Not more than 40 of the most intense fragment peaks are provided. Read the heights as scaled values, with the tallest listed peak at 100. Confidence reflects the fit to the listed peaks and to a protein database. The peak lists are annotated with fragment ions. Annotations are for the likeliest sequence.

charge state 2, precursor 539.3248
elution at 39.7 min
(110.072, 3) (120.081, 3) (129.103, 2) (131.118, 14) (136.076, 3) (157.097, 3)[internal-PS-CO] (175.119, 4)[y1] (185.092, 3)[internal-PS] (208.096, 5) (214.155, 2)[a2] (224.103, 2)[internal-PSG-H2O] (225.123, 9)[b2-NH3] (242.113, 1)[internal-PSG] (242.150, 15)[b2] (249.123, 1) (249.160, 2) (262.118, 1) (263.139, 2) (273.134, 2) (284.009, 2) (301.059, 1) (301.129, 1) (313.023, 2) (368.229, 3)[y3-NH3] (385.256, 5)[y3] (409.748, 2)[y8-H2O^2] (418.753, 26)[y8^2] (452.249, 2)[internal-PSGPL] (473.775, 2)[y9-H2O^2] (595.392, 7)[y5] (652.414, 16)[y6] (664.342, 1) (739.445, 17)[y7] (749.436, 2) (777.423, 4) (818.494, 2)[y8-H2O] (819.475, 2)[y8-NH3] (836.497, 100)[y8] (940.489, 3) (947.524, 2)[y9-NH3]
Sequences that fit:
1) LQPSGPLPLR, secure
Modifications: none; Share of listed intensity explained: 80%; Source protein: Acid phosphatase type 7 (ACP7, Q6ZNF0); Measured neutral mass: 1076.635 Da; Order taken from the database: L1-Q2, P6-L7, P8-L9

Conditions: Sample organism: Homo sapiens. Fragmentation used: HCD.